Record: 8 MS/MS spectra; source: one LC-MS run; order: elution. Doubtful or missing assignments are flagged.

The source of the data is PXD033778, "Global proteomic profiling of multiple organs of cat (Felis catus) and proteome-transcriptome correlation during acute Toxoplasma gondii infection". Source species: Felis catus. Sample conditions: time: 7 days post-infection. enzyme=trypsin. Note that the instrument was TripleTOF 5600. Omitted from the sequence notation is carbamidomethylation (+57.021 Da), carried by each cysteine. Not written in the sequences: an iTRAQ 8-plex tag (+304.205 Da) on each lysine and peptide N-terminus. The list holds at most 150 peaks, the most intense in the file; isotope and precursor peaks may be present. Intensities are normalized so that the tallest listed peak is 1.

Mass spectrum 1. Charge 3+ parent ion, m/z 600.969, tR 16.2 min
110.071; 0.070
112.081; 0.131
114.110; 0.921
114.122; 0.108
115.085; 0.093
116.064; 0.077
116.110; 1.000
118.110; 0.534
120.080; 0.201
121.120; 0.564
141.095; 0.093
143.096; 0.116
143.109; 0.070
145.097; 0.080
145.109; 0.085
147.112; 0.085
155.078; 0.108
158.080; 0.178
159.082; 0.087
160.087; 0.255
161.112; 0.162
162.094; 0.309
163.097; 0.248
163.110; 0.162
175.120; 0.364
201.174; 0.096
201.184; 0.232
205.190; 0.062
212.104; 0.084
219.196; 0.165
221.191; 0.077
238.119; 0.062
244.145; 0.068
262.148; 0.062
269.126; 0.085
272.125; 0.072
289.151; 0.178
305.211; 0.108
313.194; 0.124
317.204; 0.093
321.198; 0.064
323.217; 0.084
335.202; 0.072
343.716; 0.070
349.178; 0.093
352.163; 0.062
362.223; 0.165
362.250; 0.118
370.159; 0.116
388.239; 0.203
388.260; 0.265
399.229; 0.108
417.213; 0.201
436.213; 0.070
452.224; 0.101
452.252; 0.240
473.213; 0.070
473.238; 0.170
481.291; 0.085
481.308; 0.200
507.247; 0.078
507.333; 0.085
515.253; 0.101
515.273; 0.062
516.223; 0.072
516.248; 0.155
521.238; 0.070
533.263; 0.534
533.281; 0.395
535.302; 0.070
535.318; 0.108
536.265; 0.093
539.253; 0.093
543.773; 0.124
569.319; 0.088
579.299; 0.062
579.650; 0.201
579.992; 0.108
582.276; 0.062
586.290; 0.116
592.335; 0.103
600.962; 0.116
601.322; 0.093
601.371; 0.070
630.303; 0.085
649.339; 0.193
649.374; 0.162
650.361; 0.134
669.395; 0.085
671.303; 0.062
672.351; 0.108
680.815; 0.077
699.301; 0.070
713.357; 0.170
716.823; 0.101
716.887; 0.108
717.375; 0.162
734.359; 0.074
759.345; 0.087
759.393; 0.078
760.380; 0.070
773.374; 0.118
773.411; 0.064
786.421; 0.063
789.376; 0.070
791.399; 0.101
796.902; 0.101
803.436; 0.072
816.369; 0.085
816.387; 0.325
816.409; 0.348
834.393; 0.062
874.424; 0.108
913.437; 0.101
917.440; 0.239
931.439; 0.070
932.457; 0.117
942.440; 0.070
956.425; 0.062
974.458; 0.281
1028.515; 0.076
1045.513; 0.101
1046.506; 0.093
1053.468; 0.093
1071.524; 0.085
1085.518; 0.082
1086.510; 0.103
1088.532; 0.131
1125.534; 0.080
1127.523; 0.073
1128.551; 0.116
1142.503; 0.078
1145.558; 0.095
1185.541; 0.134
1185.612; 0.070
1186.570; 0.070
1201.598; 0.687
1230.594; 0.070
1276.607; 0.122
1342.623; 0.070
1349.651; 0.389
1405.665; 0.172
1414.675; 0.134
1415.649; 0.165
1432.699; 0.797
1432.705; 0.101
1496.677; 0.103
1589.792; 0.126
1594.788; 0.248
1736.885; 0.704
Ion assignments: 175.120 -> y1 +R, 262.148 -> y2 +S, 349.178 -> y3 +S, 436.213 -> y4 +S, 533.263 -> y5 +P, 417.213 -> y8(2+) +GSR, 1088.532 -> y11 +PGT, 1145.558 -> y12 +G, 1349.651 -> y14 +FG, 452.252 -> b1 +M(ox), 713.357 -> b4 +FGG, 515.253 -> y5-H2O, 516.248 -> y5-NH3, 672.351 -> y6-NH3, 816.387 -> y8-NH3, 917.440 -> y9-NH3, 974.458 -> y10-NH3, 1071.524 -> y11-NH3, 536.265 -> y11-NH3(2+), 1128.551 -> y12-NH3, 1185.541 -> y13-NH3, 535.318 -> b2-CH4SO, 592.335 -> b3-CH4SO, 803.436 -> b6-CH4SO, 212.104 -> int GGP, 269.126 -> int GGPG, 272.125 -> int PSS, 305.211 -> tag ion, 114.110 -> tag reporter, 114.122 -> tag reporter, 116.110 -> tag reporter, 118.110 -> tag reporter, 121.120 -> tag reporter
Candidates, best first:
* M(ox)FGGPGTGSRPSSSR [very high]

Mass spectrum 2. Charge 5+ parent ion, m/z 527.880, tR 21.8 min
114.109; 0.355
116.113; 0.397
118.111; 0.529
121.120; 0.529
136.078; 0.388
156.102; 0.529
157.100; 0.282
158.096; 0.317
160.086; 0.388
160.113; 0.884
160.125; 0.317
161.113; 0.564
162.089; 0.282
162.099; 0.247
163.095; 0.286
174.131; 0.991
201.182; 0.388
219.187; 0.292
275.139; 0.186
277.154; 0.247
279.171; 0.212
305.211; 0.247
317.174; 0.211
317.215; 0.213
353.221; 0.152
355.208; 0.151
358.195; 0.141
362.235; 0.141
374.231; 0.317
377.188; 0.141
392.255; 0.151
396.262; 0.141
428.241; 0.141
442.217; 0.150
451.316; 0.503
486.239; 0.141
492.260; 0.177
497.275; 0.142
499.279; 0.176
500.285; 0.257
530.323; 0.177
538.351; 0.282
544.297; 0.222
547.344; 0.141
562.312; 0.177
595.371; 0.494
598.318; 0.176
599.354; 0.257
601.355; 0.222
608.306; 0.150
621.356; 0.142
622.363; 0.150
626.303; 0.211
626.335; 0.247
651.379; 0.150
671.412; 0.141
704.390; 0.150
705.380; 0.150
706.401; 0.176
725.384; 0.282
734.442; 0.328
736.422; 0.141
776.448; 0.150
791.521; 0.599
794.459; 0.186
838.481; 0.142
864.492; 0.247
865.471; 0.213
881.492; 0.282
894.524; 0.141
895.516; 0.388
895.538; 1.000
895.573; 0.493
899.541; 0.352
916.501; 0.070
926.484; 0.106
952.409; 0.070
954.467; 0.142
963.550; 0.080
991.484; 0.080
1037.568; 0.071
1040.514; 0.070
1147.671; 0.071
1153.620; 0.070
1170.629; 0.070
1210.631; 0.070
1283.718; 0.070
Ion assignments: 451.316 -> y1 +K, 538.351 -> y2 +S, 595.371 -> y3 +G, 794.459 -> y5 +AQ, 626.303 -> b3 +SM(ox)S, 725.384 -> b4 +V, 706.401 -> y4-NH3, 776.448 -> y5-H2O, 865.471 -> y14-H2O(2+), 562.312 -> b3-CH4SO, 608.306 -> b3-H2O, 1040.514 -> b17-H2O(2+), 598.318 -> a3, 136.078 -> immonium Y, 305.211 -> tag ion, 114.109 -> tag reporter, 116.113 -> tag reporter, 118.111 -> tag reporter, 121.120 -> tag reporter
Candidates, best first:
* SM(ox)SVYCTPTRPGLAAQGSK [high]

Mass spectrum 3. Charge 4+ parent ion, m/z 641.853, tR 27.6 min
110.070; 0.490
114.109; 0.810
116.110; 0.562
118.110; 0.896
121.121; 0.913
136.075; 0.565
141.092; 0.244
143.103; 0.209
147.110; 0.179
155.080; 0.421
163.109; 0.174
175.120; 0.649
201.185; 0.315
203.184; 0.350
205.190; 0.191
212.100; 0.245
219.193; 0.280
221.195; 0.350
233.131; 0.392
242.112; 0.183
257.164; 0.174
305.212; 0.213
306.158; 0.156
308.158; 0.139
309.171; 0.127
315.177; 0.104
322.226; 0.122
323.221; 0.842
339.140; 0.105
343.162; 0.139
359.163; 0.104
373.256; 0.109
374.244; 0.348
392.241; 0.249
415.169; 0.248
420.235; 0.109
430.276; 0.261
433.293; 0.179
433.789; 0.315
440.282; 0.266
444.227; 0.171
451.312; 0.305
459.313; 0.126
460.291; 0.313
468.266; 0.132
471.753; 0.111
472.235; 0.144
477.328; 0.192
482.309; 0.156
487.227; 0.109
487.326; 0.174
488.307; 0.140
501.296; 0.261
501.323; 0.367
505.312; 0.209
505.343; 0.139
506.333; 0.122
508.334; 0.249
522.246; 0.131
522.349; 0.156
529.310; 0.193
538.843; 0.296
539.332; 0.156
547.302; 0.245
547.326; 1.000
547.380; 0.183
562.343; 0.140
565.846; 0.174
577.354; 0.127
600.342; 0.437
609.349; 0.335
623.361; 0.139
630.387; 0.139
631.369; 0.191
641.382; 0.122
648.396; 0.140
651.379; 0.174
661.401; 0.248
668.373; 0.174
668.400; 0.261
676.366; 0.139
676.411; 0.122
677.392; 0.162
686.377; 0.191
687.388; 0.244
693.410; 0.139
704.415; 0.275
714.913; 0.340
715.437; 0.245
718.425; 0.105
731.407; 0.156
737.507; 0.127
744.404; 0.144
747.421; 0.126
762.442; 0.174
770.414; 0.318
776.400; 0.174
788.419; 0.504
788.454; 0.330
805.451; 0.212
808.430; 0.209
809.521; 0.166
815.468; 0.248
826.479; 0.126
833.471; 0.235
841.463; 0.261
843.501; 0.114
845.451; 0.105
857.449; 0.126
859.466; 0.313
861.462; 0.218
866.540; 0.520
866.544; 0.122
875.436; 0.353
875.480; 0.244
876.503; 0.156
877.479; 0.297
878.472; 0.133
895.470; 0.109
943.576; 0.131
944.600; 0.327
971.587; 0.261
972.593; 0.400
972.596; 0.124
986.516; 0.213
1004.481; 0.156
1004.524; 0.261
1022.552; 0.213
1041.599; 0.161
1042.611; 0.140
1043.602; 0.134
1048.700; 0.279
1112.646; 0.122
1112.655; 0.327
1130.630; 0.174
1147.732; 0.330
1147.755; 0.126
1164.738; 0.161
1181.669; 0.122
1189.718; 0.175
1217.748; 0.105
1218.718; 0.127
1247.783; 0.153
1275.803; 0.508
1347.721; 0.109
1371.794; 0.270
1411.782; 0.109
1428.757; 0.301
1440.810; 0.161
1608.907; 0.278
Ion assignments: 175.120 -> y1 +R, 430.276 -> y4 +AAL, 501.323 -> y5 +A, 731.407 -> y7 +TE, 788.419 -> y8 +G, 1004.481 -> y10 +ES, 737.507 -> b1 +K, 866.540 -> b2 +E, 433.789 -> b2(2+), 482.309 -> b3(2+) +P, 538.843 -> b4(2+) +L, 1147.732 -> b5 +A, 1275.803 -> b6 +Q, 715.437 -> b8(2+) +PG, 770.414 -> y8-H2O, 857.449 -> y9-H2O, 565.846 -> b5-NH3(2+), 305.212 -> tag ion, 114.109 -> tag reporter, 116.110 -> tag reporter, 118.110 -> tag reporter, 121.121 -> tag reporter
Candidates, best first:
* KEPLAQPGMESGTEAAALR [very high]

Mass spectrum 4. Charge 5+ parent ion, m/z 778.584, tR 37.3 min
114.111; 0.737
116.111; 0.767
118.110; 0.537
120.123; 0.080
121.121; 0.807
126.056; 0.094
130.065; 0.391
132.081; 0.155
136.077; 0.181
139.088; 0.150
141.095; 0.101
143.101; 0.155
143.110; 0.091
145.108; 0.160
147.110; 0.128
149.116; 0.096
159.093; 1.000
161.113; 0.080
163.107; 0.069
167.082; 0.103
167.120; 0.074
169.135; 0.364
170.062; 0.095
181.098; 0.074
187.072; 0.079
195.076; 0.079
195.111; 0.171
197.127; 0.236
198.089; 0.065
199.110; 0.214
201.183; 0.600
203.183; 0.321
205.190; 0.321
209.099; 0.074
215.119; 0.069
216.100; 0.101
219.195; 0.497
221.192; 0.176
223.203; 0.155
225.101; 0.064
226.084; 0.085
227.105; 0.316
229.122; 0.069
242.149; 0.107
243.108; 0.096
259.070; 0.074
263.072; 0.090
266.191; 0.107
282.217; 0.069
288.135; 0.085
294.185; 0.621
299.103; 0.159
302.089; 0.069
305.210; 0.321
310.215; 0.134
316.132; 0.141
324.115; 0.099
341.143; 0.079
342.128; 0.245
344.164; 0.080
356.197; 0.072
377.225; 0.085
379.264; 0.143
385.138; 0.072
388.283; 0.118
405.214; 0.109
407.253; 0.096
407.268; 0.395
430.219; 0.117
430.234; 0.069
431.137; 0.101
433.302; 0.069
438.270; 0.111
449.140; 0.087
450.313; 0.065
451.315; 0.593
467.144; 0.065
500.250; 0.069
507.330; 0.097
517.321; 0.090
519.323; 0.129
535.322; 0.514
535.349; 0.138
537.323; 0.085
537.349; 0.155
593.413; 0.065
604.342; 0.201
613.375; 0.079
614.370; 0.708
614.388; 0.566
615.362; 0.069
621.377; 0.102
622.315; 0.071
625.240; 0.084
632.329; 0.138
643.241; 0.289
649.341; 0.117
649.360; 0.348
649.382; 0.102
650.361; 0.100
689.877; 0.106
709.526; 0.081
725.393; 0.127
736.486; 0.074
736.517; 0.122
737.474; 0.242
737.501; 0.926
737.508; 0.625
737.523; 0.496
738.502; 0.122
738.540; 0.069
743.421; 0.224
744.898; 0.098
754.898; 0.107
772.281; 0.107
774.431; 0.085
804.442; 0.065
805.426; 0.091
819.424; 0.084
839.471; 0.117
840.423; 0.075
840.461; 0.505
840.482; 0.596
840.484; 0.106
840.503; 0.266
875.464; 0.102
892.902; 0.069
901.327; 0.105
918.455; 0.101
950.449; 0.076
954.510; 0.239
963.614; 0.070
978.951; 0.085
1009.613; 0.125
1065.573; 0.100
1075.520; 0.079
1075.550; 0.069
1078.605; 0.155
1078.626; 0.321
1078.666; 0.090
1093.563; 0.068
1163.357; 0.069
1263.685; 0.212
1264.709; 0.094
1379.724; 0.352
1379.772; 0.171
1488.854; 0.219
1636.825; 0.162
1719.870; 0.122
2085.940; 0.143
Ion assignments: 451.315 -> y1 +K, 614.388 -> y2 +Y, 743.421 -> y3 +E, 840.482 -> y4 +P, 954.510 -> y5 +N, 1488.854 -> y10, 737.508 -> b1 +K, 963.614 -> b3 +PE, 1078.626 -> b4 +D, 1264.709 -> b5 +W, 1379.724 -> b6 +D, 754.898 -> b7(2+) +E, 819.424 -> b8(2+) +E, 950.449 -> b10(2+) +M(ox)D, 978.951 -> b11(2+) +G, 2085.940 -> b12 +E, 709.526 -> a1, 324.115 -> int PED-H2O, 341.143 -> int NPE, 342.128 -> int PED, 438.270 -> int PVIQ, 535.322 -> int PPVIQ, 649.360 -> int PPVIQN, 136.077 -> immonium Y, 159.093 -> immonium W, 305.210 -> tag ion, 114.111 -> tag reporter, 116.111 -> tag reporter, 118.110 -> tag reporter, 121.121 -> tag reporter, 650.361 -> int PPVIQN isotope
Candidates, best first:
* KPEDWDEEM(ox)DGEWEPPVIQNPEYK [very high]

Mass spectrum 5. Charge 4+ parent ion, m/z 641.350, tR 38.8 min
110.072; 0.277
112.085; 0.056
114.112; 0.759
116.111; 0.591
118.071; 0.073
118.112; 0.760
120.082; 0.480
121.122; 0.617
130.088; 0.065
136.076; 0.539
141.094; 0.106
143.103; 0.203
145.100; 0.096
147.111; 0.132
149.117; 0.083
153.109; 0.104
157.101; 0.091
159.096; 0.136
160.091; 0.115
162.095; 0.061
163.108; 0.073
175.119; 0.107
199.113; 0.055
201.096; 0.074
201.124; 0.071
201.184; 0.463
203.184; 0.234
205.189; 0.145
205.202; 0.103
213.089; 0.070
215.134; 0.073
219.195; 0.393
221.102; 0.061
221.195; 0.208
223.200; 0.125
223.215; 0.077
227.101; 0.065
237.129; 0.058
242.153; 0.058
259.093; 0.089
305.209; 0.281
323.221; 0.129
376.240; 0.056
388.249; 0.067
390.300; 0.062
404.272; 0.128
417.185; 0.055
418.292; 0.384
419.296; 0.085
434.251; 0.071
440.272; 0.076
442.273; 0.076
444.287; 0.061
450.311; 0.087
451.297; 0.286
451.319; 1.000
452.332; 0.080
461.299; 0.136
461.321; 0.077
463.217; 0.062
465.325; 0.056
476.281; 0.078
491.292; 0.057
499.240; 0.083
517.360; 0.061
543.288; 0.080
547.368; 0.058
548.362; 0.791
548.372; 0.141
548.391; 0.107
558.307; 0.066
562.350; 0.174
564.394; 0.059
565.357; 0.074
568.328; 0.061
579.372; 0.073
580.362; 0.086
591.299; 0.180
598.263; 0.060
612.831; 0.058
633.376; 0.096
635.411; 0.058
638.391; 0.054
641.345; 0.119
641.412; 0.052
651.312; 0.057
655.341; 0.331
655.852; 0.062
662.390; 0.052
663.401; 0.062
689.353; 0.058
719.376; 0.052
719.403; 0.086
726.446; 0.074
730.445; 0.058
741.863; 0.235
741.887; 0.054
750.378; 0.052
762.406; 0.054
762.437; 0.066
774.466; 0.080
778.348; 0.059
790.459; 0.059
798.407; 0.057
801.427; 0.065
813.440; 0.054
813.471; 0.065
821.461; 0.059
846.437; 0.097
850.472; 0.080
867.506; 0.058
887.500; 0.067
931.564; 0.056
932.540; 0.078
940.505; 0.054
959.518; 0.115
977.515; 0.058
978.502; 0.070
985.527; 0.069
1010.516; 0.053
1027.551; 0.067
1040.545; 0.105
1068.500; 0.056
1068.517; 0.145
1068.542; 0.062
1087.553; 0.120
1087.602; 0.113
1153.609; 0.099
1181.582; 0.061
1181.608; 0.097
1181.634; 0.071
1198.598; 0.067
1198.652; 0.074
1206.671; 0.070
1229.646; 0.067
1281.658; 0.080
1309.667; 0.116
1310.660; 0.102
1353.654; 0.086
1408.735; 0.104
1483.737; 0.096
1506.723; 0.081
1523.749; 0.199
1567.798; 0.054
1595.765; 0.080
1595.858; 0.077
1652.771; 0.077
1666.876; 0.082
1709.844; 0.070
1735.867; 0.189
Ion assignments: 451.319 -> y1 +K, 579.372 -> y2 +Q, 726.446 -> y3 +F, 418.292 -> b1 +L, 846.437 -> b5, 959.518 -> b6 +L, 612.831 -> b8(2+) +QH, 1353.654 -> b9 +E, 741.863 -> b10(2+) +E, 798.407 -> b11(2+) +L, 562.350 -> y2-NH3, 440.272 -> y5-NH3(2+), 850.472 -> y12-NH3(2+), 390.300 -> a1, 641.345 -> prec(4+), 110.072 -> immonium H, 305.209 -> tag ion, 114.112 -> tag reporter, 116.111 -> tag reporter, 118.112 -> tag reporter, 121.122 -> tag reporter, 419.296 -> b1 isotope
Candidates, best first:
* LCGPNLQHEELAAVFQK [very high]

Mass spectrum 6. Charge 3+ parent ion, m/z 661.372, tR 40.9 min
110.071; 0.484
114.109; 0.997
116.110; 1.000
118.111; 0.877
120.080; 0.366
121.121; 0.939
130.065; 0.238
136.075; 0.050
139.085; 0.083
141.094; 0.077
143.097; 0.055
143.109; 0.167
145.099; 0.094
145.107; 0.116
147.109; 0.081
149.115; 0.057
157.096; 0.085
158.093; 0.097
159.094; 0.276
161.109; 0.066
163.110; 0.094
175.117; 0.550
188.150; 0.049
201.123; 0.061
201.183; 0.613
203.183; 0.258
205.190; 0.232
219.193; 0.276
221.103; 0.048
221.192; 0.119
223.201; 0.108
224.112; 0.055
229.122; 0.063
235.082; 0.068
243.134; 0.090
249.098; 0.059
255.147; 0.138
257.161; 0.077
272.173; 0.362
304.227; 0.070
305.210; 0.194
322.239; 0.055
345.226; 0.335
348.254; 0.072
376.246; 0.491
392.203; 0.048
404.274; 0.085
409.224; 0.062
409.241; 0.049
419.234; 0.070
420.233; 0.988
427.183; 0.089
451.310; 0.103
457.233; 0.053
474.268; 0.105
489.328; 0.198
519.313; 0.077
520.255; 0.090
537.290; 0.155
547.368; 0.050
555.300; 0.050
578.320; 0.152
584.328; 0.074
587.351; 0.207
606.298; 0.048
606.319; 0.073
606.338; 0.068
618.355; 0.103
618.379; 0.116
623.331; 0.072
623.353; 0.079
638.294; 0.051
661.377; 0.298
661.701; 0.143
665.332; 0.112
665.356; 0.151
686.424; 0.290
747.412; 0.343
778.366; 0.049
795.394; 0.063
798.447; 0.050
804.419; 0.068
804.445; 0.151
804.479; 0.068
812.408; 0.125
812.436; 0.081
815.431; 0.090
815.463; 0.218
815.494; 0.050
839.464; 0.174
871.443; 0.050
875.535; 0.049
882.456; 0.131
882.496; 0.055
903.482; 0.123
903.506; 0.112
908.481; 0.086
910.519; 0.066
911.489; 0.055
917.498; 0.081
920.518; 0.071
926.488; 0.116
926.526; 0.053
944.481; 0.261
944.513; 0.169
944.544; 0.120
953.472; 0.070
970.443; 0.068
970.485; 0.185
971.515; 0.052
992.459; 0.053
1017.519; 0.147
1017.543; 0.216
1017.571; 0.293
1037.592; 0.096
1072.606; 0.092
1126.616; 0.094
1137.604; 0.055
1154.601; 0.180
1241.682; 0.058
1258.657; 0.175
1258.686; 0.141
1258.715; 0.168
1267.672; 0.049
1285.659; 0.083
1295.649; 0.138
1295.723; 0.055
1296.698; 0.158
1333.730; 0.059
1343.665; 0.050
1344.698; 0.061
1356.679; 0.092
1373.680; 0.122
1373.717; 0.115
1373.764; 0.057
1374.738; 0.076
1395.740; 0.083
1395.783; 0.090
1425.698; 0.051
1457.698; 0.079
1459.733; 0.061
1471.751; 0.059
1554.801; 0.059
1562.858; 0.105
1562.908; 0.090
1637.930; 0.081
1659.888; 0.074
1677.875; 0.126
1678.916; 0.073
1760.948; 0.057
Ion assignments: 175.117 -> y1 +R, 345.226 -> y3 +AV, 474.268 -> y4 +E, 587.351 -> y5 +L, 686.424 -> y6 +V, 815.463 -> y7 +E, 944.513 -> y8 +E, 1562.908 -> y10 +WK, 420.233 -> b1 +D, 606.319 -> b2 +W, 584.328 -> b4(2+) +KE, 1296.698 -> b5 +E, 1395.783 -> b6 +V, 1637.930 -> b8 +LE, 158.093 -> y1-NH3, 257.161 -> y2-NH3, 457.233 -> y4-NH3, 229.122 -> y4-NH3(2+), 798.447 -> y7-NH3, 926.488 -> y8-H2O, 578.320 -> a2, 661.377 -> prec(3+), 159.094 -> immonium W, 114.109 -> tag reporter, 116.110 -> tag reporter, 118.111 -> tag reporter, 121.121 -> tag reporter
Candidates, best first:
* DWKEEVLEAVR [very high]
Likely co-fragmented peptide: AIEEGVNHMWTVSAFQQHPR, charge 4, m/z 661.08; its peaks: 272.173 -> y2, 537.290 -> y4, 618.379 -> b3, 804.445 -> b5, 903.506 -> b6, 970.485 -> y8, 1285.659 -> b9, 1356.679 -> y11

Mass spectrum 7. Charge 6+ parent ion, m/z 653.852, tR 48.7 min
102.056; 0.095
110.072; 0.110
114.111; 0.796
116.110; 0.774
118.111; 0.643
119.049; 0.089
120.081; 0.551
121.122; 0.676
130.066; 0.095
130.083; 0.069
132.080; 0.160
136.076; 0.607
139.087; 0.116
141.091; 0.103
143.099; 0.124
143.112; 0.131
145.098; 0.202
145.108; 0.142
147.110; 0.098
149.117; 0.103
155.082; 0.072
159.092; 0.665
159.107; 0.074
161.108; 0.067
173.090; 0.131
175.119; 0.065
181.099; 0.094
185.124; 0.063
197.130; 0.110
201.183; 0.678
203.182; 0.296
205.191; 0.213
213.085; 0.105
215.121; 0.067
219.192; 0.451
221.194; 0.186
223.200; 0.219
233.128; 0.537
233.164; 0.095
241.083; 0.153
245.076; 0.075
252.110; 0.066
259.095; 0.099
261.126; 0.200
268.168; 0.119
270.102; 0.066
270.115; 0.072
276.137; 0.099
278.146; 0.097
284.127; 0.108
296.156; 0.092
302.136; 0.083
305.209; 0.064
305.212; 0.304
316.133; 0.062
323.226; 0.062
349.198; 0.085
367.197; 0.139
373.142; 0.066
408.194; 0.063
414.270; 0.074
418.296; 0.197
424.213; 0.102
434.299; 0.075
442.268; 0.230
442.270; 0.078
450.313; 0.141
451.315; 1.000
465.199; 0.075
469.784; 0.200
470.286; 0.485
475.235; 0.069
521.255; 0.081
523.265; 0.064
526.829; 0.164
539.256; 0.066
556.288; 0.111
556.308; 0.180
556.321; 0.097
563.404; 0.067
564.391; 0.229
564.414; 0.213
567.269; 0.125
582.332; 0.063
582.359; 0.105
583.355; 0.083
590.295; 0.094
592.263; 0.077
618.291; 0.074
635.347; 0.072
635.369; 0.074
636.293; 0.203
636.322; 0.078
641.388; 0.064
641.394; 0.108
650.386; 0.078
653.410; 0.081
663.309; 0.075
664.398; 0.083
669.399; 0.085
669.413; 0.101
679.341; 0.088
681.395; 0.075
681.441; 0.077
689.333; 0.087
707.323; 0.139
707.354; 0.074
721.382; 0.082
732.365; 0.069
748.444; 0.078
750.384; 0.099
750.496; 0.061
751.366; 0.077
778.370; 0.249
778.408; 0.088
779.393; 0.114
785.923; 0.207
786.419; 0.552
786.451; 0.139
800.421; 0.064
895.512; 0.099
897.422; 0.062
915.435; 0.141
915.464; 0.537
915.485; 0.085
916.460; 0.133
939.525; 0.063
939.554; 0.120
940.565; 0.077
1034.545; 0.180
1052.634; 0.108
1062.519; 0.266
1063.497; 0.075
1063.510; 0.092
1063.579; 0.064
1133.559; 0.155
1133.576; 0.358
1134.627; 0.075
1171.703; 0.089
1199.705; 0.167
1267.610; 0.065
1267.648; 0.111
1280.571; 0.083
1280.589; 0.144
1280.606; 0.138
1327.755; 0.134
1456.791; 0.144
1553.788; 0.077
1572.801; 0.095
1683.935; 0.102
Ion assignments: 451.315 -> y1 +K, 564.391 -> y2 +L, 939.554 -> b3 +KSD, 470.286 -> b3(2+), 1052.634 -> b4 +L, 526.829 -> b4(2+), 1199.705 -> b5 +F, 1327.755 -> b6 +Q, 664.398 -> b6(2+), 1456.791 -> b7 +E, 786.419 -> b8(2+) +D, 915.485 -> b10-H2O(2+), 1063.579 -> b13-NH3(2+), 278.146 -> int PPT-H2O, 296.156 -> int PPT, 367.197 -> int PPTA, 424.213 -> int PPTAG, 136.076 -> immonium Y, 159.092 -> immonium W, 305.209 -> tag ion, 114.111 -> tag reporter, 116.110 -> tag reporter, 118.111 -> tag reporter, 121.122 -> tag reporter, 940.565 -> b3 isotope
Candidates, best first:
* KSDLFQEDLYPPTAGPDAALTAEEWLK [low]

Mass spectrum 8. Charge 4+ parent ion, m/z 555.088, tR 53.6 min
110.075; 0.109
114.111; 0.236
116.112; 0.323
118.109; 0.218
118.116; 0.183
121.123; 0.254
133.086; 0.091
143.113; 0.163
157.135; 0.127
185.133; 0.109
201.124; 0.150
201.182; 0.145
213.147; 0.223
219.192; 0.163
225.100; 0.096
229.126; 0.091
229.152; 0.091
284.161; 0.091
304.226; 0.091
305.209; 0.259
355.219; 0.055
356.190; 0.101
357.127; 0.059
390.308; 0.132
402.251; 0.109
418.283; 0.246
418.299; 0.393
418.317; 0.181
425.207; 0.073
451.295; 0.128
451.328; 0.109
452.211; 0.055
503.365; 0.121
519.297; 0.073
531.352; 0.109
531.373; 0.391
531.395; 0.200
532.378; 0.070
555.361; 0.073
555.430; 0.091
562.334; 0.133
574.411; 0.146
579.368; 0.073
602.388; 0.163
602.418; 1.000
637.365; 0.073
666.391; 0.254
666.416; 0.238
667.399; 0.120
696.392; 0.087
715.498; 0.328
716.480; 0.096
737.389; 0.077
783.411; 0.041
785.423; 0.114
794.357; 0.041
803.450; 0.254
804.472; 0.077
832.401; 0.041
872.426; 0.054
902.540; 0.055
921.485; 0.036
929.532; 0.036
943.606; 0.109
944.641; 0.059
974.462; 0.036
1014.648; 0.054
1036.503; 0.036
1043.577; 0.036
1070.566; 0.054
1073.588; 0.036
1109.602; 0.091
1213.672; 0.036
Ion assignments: 579.368 -> y2 +QK, 666.416 -> y3 +S, 803.450 -> y4 +H, 902.540 -> y5 +V, 418.299 -> b1 +I, 531.373 -> b2 +L, 602.418 -> b3 +A, 715.498 -> b4 +L, 943.606 -> b6 +LD, 1014.648 -> b7 +A, 1073.588 -> y7-NH3, 390.308 -> a1, 574.411 -> a3, 305.209 -> tag ion, 114.111 -> tag reporter, 116.112 -> tag reporter, 118.109 -> tag reporter, 118.116 -> tag reporter, 532.378 -> b2 isotope
Candidates, best first:
* ILALLDALSTVHSQK [very high]